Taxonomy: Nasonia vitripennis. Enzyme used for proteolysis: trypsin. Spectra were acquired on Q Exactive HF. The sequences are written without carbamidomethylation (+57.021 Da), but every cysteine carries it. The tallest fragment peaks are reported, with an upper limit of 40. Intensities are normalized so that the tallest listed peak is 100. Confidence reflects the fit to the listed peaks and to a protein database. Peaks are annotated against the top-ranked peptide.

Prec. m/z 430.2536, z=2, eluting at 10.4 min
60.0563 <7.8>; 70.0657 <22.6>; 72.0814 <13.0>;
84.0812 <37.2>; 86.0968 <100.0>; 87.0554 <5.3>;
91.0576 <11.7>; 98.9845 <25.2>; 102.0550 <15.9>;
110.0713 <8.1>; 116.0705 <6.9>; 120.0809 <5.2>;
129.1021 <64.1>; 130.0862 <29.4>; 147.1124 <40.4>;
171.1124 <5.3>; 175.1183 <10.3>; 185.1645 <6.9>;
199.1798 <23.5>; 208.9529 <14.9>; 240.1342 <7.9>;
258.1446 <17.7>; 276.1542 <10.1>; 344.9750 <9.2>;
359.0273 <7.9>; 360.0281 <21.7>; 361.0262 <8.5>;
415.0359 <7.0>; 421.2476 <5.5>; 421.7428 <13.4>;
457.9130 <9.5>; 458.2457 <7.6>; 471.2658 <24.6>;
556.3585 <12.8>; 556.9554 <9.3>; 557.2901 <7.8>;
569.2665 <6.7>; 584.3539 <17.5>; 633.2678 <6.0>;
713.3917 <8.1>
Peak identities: 147.1124 -> y(1) +K, 276.1542 -> y(2) +E, 471.2658 -> b(4), 584.3539 -> b(5) +L, 713.3917 -> b(6) +E, 129.1021 -> y(1)-H2O, 130.0862 -> y(1)-NH3, 258.1446 -> y(2)-H2O, 556.3585 -> a(5), 421.2476 -> precursor-H2O²⁺, 421.7428 -> precursor-NH3²⁺, 84.0812 -> imm K-NH3, 86.0968 -> imm L/I, 102.0550 -> imm E
Suggested sequence: KGRELEK
P(correct): 45%
Next best: GRGSLLEK (10%)
The evidence is split between these peptides.
Neutral mass: 858.493 Da